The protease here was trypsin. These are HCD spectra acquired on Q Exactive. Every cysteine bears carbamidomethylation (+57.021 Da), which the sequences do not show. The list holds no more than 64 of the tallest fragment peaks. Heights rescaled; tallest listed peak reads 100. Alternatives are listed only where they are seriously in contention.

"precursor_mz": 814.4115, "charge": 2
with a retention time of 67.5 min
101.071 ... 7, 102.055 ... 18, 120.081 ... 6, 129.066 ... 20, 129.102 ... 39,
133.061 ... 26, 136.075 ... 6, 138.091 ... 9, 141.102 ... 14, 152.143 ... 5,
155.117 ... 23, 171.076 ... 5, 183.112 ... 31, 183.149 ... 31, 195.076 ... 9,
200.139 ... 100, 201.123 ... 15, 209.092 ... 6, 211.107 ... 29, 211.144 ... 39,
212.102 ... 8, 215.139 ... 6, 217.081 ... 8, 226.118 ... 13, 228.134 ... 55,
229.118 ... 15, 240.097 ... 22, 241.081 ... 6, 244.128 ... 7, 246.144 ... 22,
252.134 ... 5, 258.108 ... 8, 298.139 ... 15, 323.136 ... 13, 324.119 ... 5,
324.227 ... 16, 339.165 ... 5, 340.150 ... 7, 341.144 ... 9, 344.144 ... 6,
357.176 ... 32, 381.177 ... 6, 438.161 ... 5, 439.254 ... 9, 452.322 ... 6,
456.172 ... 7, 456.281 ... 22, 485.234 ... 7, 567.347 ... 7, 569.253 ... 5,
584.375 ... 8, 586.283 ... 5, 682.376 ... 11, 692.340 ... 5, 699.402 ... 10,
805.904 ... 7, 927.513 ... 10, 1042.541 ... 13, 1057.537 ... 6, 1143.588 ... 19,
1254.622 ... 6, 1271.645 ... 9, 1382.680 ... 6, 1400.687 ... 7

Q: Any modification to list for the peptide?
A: Negative.

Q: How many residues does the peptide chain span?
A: Residue count: 14.

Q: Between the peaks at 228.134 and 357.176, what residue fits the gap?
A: Gap of 129.042 observed, consistent with residue mass 129.043 for glutamate (E).

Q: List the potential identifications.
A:
1. NLEQTDLDDKPLLN, 99%

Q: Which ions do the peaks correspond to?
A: [(101.07, "immonium Q"), (102.06, "immonium E"), (133.06, "y_1"), (183.15, "internal PL-CO"), (200.14, "a_2"), (211.11, "b_2-NH3"), (211.14, "internal PL"), (217.08, "internal TD"), (228.13, "b_2"), (229.12, "y_2-NH3"), (240.10, "internal EQ-H2O"), (244.13, "internal DK"), (246.14, "y_2"), (258.11, "internal EQ"), (324.23, "internal PLL"), (339.17, "b_3-H2O"), (340.15, "b_3-NH3"), (344.14, "internal DLD"), (357.18, "b_3"), (439.25, "y_4-NH3"), (452.32, "internal KPLL"), (456.28, "y_4"), (485.23, "b_4"), (567.35, "y_5-NH3"), (569.25, "b_5-NH3"), (584.38, "y_5"), (586.28, "b_5"), (682.38, "y_6-NH3"), (692.34, "y_12-NH3 2+"), (699.40, "y_6"), (805.90, "precursor-NH3 2+"), (927.51, "y_8"), (1042.54, "y_9"), (1143.59, "y_10"), (1254.62, "y_11-NH3"), (1271.65, "y_11"), (1382.68, "b_12"), (1400.69, "y_12")]

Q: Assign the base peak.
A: m/z 200.139 is labelled a_2, which refers to the first 2 residues (NL), charge 1+, minus CO.